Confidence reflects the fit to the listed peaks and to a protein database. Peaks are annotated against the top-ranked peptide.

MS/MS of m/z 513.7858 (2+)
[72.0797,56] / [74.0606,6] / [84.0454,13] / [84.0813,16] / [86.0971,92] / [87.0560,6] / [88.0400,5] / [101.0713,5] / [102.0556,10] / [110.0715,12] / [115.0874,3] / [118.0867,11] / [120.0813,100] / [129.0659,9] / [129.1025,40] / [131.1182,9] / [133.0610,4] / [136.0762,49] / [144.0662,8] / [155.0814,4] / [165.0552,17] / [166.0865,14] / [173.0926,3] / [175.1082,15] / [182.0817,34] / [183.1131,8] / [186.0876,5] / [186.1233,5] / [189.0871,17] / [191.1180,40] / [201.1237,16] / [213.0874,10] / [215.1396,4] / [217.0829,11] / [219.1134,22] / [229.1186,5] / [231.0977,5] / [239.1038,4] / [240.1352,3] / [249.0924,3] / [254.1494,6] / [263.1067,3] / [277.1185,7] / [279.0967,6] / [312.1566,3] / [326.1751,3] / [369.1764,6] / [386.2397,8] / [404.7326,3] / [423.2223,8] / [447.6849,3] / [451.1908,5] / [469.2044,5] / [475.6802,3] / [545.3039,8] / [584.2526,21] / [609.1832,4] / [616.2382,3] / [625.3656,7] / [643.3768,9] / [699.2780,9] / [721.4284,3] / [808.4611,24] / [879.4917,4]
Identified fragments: 84.05 imm. E-H2O | 84.08 imm. K-NH3 | 86.10 imm. L/I | 102.06 imm. E | 120.08 imm. F | 166.09 y1 | 191.12 a2 | 219.11 b2 | 277.12 y2-H2O | 386.24 internal SGKI | 404.73 y7(2+) | 423.22 y3 | 721.43 y6 | 808.46 y7 | 879.49 y8
Matches:
1. FASGKIKEF [98%]
Modified residues: none | Formula: C49H75N11O13 | Calculated monoisotopic mass: 1025.5546 Da | Error: +2.4 ppm | Backbone bonds with an ion: 5 of 8 | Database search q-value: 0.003 | Species: Homo sapiens | Neutral mass: 1025.557 Da | Residues whose order the peaks leave open: G4-I6, K7-E8

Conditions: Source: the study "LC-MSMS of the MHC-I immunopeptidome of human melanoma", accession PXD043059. The sample is from Homo sapiens. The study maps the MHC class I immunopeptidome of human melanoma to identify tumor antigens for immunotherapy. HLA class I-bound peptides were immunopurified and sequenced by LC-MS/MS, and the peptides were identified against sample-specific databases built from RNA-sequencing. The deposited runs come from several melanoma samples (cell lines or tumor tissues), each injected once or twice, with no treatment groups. Experimental condition: extract: MHC class I immunoprecipitated peptides. The peptides under study were measured in the absence of a protease digestion step. Tandem mass spectra were obtained on orbitrap.